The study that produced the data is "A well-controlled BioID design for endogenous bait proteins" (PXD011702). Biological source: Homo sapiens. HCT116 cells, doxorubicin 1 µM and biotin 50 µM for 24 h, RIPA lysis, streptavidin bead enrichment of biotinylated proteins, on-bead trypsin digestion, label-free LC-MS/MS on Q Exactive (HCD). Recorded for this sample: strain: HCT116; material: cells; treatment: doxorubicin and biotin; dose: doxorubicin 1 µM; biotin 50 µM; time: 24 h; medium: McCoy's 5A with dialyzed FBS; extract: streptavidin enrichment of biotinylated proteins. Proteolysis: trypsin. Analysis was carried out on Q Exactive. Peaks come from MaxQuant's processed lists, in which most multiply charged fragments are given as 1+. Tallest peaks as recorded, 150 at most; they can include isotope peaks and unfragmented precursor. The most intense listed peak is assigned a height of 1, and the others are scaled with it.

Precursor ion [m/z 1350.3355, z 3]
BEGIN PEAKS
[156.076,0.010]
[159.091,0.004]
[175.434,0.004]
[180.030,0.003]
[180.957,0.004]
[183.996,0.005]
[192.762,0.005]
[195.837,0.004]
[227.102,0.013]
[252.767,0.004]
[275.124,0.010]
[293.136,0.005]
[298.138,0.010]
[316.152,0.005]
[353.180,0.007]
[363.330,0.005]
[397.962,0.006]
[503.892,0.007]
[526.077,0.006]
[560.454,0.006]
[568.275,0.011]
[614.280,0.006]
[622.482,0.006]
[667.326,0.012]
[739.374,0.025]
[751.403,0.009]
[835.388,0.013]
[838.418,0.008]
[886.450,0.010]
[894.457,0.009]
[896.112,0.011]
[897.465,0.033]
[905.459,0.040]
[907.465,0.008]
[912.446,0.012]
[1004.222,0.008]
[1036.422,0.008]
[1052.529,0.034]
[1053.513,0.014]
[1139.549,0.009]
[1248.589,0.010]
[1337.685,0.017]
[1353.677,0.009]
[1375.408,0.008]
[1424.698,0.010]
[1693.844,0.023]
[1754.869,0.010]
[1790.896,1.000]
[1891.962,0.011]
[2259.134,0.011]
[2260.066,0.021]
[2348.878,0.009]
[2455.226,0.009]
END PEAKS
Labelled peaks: 156.076 (y1), 293.136 (y2), 905.459 (y8), 1052.529 (y9), 1337.685 (y11), 1693.844 (y15), 1790.896 (y16), 614.280 (b7), 912.446 (b10), 1139.549 (b12), 1424.698 (b14), 275.124 (y2-H2O), 838.418 (y15-H2O++), 1353.677 (y25-H2O++), 227.102 (internal-PE), 298.138 (internal-PEA), 353.180 (internal-PPAS), 159.091 (imm W)
First choice: GSTPEAAAQVVQWVSFADSDIVPPASTWVFPTLGIMHH (60%); alternatively another sequence or form (40%)
Observed mass: 4047.985 Da